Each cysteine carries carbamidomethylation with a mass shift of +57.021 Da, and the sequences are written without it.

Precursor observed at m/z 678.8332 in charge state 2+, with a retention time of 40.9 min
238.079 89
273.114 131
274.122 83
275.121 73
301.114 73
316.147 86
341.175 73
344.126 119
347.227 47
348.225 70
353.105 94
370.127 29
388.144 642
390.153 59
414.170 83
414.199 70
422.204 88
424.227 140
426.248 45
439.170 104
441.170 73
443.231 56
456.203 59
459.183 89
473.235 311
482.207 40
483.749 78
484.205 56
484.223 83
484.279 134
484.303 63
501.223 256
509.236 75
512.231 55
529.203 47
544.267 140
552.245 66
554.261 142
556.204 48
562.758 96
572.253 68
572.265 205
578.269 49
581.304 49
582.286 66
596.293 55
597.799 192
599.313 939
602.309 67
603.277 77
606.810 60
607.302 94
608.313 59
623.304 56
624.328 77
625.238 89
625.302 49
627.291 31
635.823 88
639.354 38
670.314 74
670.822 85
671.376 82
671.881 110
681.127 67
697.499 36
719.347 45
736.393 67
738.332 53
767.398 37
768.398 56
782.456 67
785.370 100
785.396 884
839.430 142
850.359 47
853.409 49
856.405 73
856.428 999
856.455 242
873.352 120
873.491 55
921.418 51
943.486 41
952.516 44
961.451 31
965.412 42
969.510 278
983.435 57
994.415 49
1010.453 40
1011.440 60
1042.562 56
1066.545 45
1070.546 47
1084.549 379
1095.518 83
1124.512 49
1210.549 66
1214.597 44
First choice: SGQDLAWDHLSK (very strong)
Modifications: none; Formula: C59H89N17O20; Precursor mass error: +3.6 ppm; Matched intensity: 55%; Bonds covered: 9 of 11; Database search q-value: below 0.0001; Source protein: DUF6298 domain-containing protein (Fjoh_4090, A5FCG5); Protein positions: 702-713; Taxon: Flavobacterium johnsoniae; Stretches of unproven order: S1-G2, L10-S11
Peaks accounted for: [(273.114, "b3+"), (301.114, "internal GQD"), (347.227, "y3+"), (388.144, "b4+"), (414.199, "internal GQDL"), (439.170, "internal WDH"), (473.235, "a5+"), (484.205, "b5-NH3+"), (484.279, "y4+"), (501.223, "b5+"), (544.267, "a6+"), (554.261, "b6-H2O+"), (572.265, "b6+"), (581.304, "y5-H2O+"), (582.286, "y5-NH3+"), (597.799, "y10-H2O++"), (599.313, "y5+"), (606.810, "y10++"), (670.314, "precursor-NH3++"), (767.398, "y6-H2O+"), (785.396, "y6+"), (856.428, "y7+"), (969.510, "y8+"), (1066.545, "y9-H2O+"), (1084.549, "y9+"), (1210.549, "b11+")]

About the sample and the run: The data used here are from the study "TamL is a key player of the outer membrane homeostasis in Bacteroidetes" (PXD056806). This one is from Flavobacterium johnsoniae. The protein sample was treated with trypsin for digestion. The instrument used was timsTOF Pro.